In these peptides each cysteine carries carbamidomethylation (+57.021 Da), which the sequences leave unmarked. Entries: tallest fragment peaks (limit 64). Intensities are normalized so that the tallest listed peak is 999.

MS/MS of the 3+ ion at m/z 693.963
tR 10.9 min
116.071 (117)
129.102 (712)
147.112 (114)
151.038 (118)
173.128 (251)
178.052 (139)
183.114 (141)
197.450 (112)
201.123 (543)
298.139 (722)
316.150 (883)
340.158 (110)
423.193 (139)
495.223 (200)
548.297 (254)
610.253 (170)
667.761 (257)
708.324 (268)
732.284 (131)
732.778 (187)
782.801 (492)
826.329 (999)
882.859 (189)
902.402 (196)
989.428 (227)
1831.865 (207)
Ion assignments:
173.128,a2
183.114,b2-H2O
201.123,b2
298.139,b3-H2O
316.150,b3
423.193,y6++
495.223,y8++
548.297,y4
610.253,y10++
667.761,y11++
708.324,y5
732.284,y12++
782.801,y13++
826.329,y14++
882.859,y15++
902.402,y7
989.428,y8
Proposed peptide: LSDLSTEDDDSGHCKMNR
Confidence: 0.99
Elemental formula: C80H130N26O35S2; Theoretical neutral mass: 2078.8633 Da; Matched intensity: 77%; Organism: Homo sapiens; Precursor neutral mass: 2078.867 Da

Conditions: This one is from Homo sapiens. Cleaved with trypsin. Ion dissociation was performed by HCD.